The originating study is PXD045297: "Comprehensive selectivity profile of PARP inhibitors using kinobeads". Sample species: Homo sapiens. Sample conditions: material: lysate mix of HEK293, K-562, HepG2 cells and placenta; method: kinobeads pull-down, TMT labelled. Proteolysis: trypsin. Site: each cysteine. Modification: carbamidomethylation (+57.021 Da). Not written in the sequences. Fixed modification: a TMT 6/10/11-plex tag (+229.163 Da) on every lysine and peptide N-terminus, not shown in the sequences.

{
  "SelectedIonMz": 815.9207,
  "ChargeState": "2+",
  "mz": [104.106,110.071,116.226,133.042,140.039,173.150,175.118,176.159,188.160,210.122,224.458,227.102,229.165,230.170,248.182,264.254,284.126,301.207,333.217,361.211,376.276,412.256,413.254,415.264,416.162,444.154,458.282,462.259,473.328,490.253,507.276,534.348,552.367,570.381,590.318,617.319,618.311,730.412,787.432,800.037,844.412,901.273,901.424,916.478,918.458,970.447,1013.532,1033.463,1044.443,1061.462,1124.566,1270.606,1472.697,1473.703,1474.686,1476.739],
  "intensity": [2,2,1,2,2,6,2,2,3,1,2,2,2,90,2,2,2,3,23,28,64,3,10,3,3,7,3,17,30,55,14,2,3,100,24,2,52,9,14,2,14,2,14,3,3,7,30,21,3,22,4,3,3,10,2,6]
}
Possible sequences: {"MEQPEGCPPK": "confident, 99%"}
Calculated mass: 1629.8260 Da; Mass error: +0.5 ppm; Matched intensity: 85%; Source protein: Tyrosine-protein kinase ABL2 (ABL2, P42684); Position in protein: 504-513; Precursor neutral mass: 1629.827 Da; Order not fixed by the main ion series: none
Interpreted peaks:
ion	m/z
y3	570.381
whole tag	230.170
y1	376.276
b2	490.253
b3	618.311
y7	1013.532
y2	473.328
b1	361.211
a3	590.318
a1	333.217
b7	1061.462
a7	1033.463
a2	462.259
b5	844.412
b6	901.424
y5	787.432
y4	730.412
internal PEGC	444.154
y8-NH3	1124.566
y3-H2O	552.367
y6	916.478
b7-NH3	1044.443
internal PE	227.102
Imm-C(cam)	133.042
internal PEG	284.126